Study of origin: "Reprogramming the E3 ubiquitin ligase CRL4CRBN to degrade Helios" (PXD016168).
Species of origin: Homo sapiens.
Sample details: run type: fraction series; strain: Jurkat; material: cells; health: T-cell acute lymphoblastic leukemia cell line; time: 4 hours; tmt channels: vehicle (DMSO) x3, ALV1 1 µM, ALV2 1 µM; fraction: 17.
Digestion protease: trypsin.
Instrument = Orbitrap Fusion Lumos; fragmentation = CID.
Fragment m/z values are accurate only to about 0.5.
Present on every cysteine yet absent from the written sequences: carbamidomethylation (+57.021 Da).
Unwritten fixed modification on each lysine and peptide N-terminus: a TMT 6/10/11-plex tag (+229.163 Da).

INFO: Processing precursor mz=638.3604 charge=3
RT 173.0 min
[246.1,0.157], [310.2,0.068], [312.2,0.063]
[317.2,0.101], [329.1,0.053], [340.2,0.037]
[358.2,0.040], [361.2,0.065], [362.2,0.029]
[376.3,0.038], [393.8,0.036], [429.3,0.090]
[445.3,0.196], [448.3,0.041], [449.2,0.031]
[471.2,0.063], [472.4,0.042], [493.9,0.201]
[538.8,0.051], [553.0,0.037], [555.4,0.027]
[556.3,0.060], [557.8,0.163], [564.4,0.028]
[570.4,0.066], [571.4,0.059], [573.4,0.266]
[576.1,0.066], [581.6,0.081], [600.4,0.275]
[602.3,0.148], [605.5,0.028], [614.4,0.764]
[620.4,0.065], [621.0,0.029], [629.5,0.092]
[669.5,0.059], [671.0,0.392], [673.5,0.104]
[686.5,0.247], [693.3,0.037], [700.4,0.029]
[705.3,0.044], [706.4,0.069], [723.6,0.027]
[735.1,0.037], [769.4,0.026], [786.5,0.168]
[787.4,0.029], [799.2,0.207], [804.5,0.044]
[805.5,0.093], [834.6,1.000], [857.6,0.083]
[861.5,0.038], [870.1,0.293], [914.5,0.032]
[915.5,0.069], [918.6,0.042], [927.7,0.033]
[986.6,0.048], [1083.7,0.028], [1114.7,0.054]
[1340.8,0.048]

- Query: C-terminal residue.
  Residue: arginine (R).

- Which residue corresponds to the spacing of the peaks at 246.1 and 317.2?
  A difference of 71.1 is observed; it matches alanine (A), residue mass 71.0.

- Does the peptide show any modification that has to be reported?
  No, nothing to report.

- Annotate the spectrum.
  834.6: b14 2+ | 614.4: b10 2+ | 671.0: b11 2+ | 870.1: b15 2+ | 573.4: y5 | 686.5: y6 | 799.2: b13 2+ | 493.9: b8 2+ | 445.3: y4 | 786.5: b6 | 557.8: b9 2+ | 246.1: y2 | 673.5: b5 | 317.2: y3 | 429.3: b7 2+ | 857.6: b7 | 1114.7: b9 | 986.6: b8 | 1340.8: b11 | 735.1: b12 2+ | 927.7: y8 | 787.4: b6 isotope | 621.0: y11 2+ | 564.4: y10 2+

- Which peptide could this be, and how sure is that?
  DASGLIAEQLLQQAAR
Estimated confidence: firm

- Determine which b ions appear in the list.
  b5, b6, b7, b8, b9, b10, b11, b12, b13, b14 and b15.

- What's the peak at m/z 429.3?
  m/z 429.3 is b7 2+: the first 7 residues (DASGLIA), charge 2+.